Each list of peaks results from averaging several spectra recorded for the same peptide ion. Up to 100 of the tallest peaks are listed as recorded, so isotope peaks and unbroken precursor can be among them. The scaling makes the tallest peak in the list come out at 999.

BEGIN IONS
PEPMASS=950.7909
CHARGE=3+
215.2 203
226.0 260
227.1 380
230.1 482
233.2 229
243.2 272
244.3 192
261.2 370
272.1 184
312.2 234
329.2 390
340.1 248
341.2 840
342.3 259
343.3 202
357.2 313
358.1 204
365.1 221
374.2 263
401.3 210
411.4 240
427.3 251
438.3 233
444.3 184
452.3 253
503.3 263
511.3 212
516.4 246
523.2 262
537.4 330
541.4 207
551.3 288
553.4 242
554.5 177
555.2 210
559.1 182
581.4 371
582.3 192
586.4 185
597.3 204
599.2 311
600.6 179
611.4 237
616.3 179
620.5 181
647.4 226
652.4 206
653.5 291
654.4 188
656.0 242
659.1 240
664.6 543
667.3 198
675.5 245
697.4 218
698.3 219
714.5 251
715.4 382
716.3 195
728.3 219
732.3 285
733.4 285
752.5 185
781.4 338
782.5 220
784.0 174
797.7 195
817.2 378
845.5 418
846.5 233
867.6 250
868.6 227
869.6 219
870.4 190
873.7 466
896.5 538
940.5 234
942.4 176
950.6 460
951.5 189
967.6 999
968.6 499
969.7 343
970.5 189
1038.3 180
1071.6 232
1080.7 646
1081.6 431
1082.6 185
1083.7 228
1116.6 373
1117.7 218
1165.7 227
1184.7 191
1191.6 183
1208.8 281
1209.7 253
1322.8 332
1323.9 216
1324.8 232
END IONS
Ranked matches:
  NDVDDGVQDIQN[Deamidated]DVNQLADSLESVL[Label:13C(6)]K, probability 50%
  NDVDDGVQDIQNDVN[Deamidated]QLADSLESVL[Label:13C(6)]K, probability 45%
These differ only in where the modification sits.
Protein: Uncharacterized protein YgaM (ygaM, P0ADQ7) | Protein's organism: Escherichia coli
Ion assignments (first sequence): 967.6 [y9], 1080.7 [y10], 896.5 [y8], 968.6 [y9 13C], 230.1 [b2], 1081.6 [y10 13C], 329.2 [b3], 715.4 [b13++ or b7], 581.4 [y5], 781.4 [y7], 1322.8 [y12], 599.2 [b6-NH3], 1208.8 [y11], 452.3 [y4], 1209.7 [y11 13C], 312.2 [b3-NH3], 782.5 [y7 13C], 698.3 [b7-NH3], 1323.9 [y12 13C], 444.3 [b4], 616.3 [b6], 942.4 [b17++]

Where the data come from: This sample is of Escherichia coli origin. How were the ions fragmented? By HCD. Fragment tolerance: 0.5 m/z.